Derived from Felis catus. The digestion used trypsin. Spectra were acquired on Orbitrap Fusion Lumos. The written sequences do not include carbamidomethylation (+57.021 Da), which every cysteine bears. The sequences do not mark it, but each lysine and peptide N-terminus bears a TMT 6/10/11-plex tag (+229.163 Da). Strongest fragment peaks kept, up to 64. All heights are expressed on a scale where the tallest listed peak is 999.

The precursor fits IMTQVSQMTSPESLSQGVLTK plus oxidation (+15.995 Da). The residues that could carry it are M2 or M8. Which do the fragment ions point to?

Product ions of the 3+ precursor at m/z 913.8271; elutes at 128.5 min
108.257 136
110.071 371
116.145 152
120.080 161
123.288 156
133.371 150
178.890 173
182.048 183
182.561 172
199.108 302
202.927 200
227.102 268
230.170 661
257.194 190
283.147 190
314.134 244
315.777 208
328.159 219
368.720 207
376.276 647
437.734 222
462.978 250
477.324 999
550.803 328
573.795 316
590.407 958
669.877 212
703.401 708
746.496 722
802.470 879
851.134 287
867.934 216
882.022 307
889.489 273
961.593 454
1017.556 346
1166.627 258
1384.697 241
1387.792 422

It is M8, and not M2, that fits b4 at 703.401, b5 at 802.470 and b7 at 1017.556. Result: site M8, IMTQVSQM[Oxidation]TSPESLSQGVLTK.

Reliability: 99%
Labelled peaks: 376.276 [y1 +K], 477.324 [y2 +T], 590.407 [y3 +L], 746.496 [y5 +GV], 961.593 [y7 +SQ], 1387.792 [y11], 703.401 [b4], 802.470 [b5 +V], 1017.556 [b7 +SQ], 199.108 [internal-PE-CO], 227.102 [internal-PE], 314.134 [internal-SPE], 230.170 [whole tag]